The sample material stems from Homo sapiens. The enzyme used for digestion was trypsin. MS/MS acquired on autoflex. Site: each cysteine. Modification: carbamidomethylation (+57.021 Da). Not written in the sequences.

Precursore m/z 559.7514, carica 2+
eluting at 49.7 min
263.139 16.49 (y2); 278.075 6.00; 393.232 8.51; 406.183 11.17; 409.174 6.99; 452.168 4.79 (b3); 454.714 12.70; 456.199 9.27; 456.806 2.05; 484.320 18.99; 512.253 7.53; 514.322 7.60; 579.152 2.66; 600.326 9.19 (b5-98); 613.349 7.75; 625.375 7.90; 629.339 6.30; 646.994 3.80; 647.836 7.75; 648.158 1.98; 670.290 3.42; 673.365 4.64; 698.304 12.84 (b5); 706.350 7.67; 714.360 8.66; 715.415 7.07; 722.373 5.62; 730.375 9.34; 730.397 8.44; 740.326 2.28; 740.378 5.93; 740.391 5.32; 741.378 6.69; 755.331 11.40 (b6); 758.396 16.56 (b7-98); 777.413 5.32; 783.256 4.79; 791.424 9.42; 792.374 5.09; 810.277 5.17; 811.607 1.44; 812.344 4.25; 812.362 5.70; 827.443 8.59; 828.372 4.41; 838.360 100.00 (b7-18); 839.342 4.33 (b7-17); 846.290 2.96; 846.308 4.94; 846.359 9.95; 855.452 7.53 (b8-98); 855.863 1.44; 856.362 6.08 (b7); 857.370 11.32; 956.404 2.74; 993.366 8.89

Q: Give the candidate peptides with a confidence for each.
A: RNT(ph)FVGTPF
Confidence in the match: firm, 99%
Runners-up: nothing close

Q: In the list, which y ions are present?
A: y2.

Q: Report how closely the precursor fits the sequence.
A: m/z (calc) = 559.7552; error = -6.7 ppm.

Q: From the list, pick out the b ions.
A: b3, b5, b6 and b7.